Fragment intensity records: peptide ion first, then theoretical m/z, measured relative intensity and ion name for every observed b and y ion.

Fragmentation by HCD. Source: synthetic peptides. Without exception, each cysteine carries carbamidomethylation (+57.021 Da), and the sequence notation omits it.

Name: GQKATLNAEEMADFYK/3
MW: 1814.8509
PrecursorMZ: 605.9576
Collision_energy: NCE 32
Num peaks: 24
147.1128 41 y1
186.0873 30 b2
310.1761 40 y2
314.1823 5 b3
357.2007 11 b7^2
385.2194 13 b4
387.6782 10 y6^2
392.7192 10 b8^2
457.2445 49 y3
486.2671 21 b5
572.2715 47 y4
599.3511 41 b6
643.3086 89 y5
713.3940 26 b7
774.3491 81 y6
784.4312 22 b8
815.8927 7 y14^2
835.3799 3 b15^2
903.3917 100 y7
913.4738 11 b9
1032.4343 34 y8
1042.5164 8 b10
1103.4714 17 y9
1217.5143 6 y10

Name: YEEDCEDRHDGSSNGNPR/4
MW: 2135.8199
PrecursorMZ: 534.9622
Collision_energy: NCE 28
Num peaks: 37
136.5895 2 y2^2
175.1190 3 y1
272.1717 33 y2
279.1432 2 y5^2
293.1132 31 b2
322.6592 2 y6^2
386.2146 8 y3
422.1558 2 b3
443.2361 35 y4
450.4948 3 b10^3
469.5020 6 b11^3
498.5126 5 b12^3
527.5233 2 b13^3
534.2221 12 y14^3
537.1827 2 b4
557.2791 20 y5
565.5377 3 b14^3
572.5644 14 y15^3
584.5448 3 b15^3
598.7794 6 y11^2
615.5786 100 y16^3
617.7251 2 b9^2
644.3110 13 y6
656.2928 7 y12^2
658.5928 76 y17^3
675.2386 2 b10^2
703.7493 5 b11^2
720.8141 5 y13^2
731.3431 6 y7
747.2653 8 b12^2
788.3646 10 y8
790.7813 6 b13^2
800.8295 5 y14^2
847.8028 5 b14^2
858.3430 6 y15^2
876.3135 11 b15^2
903.3915 4 y9

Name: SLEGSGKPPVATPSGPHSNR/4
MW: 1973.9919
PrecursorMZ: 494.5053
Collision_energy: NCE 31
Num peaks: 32
175.1190 3 y1
201.1234 44 b2
257.1300 2 y4^2
289.1619 1 y2
305.6564 5 y5^2
318.1580 4 y9^3
330.1716 4 b7^2
334.1672 7 y6^2
376.1939 6 y3
377.6832 6 y7^2
407.2108 5 y12^3
426.2096 63 y8^2
439.5617 24 y13^3
476.7334 10 y9^2
512.2520 6 y10^2
513.2528 5 y4
530.2778 1 y16^3
549.2850 7 y17^3
561.7861 2 y11^2
592.2992 9 y18^3
610.3056 25 y5
658.8389 100 y13^2
659.3359 70 b7
667.3270 11 y6
751.3972 1 y15^2
754.3591 16 y7
823.4239 7 y17^2
851.4119 52 y8
952.4595 6 y9
1023.4966 8 y10
1122.5651 2 y11
1219.6178 2 y12